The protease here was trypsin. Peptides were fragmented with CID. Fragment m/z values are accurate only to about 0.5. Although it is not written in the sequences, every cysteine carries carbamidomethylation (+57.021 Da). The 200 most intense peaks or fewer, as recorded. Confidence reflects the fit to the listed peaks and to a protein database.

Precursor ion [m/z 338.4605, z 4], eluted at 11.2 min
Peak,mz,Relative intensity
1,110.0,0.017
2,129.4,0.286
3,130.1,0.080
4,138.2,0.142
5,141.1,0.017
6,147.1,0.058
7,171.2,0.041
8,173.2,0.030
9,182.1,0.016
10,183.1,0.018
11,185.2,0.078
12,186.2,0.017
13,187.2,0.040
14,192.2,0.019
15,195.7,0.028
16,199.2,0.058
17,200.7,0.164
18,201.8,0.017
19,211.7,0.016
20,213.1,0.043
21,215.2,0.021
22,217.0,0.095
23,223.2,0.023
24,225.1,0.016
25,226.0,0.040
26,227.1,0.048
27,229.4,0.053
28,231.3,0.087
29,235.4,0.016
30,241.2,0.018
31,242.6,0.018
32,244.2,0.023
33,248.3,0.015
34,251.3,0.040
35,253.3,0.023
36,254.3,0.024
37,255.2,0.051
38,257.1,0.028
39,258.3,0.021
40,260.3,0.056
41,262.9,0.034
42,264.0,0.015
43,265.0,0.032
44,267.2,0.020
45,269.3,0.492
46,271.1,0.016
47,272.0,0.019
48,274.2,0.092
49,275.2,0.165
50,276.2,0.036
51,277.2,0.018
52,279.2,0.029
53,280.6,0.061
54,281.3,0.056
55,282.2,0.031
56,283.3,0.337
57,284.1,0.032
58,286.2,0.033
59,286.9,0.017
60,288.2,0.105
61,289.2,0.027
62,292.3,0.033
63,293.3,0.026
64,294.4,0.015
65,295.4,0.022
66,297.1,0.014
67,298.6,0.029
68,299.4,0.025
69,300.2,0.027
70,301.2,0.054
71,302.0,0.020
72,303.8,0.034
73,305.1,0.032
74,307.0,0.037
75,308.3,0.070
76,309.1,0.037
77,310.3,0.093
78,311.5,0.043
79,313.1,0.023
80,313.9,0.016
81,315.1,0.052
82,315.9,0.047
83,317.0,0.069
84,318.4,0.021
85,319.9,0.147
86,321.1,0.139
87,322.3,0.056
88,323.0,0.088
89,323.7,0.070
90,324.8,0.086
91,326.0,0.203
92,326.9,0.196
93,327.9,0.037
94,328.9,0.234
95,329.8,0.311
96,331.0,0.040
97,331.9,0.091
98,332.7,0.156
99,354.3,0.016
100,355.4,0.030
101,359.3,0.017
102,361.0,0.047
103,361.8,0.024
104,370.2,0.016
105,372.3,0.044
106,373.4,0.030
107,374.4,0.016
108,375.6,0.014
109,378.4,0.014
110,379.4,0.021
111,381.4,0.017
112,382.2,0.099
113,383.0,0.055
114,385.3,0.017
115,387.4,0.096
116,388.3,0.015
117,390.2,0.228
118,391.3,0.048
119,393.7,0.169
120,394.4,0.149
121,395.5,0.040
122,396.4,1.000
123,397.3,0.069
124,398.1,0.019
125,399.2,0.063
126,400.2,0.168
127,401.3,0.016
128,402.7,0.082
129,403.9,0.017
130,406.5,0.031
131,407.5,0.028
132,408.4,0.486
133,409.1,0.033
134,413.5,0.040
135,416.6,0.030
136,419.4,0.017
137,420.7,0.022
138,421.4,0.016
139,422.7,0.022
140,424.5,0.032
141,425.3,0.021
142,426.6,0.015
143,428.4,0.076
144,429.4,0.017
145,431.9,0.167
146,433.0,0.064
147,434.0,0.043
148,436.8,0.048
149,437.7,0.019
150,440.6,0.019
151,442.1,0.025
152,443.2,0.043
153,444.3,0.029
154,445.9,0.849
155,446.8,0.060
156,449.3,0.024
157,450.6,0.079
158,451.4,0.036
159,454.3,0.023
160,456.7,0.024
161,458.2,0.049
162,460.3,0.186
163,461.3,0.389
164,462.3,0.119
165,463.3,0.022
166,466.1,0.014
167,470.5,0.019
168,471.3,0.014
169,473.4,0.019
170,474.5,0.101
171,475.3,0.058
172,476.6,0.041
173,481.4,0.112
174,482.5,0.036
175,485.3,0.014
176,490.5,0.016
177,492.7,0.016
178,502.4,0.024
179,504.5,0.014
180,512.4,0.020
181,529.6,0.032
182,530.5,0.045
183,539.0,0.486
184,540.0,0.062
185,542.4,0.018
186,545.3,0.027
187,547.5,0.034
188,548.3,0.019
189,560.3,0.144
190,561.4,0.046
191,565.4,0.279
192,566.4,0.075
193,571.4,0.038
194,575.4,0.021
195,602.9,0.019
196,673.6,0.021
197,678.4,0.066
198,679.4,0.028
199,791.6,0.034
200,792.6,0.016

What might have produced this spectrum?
{"IRASHILVADKK": 0.99}

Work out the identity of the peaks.
396.4 b7²⁺
445.9 b8²⁺
539.0 b10²⁺
461.3 y4
283.3 b5²⁺
565.4 b5
390.2 y3
393.7 y7²⁺
400.2 a4
275.2 y2
560.3 y5
138.2 y2²⁺
481.4 b9²⁺
387.4 b7-H2O²⁺
231.3 y4²⁺
130.1 y1-NH3
566.4 b5 13C
678.4 b6
147.1 y1
391.3 y3 13C
561.4 y5 13C
679.4 b6 13C

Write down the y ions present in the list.
y1, y2, y3, y4, y5 and y7.

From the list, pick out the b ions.
b5, b6, b7, b8, b9 and b10.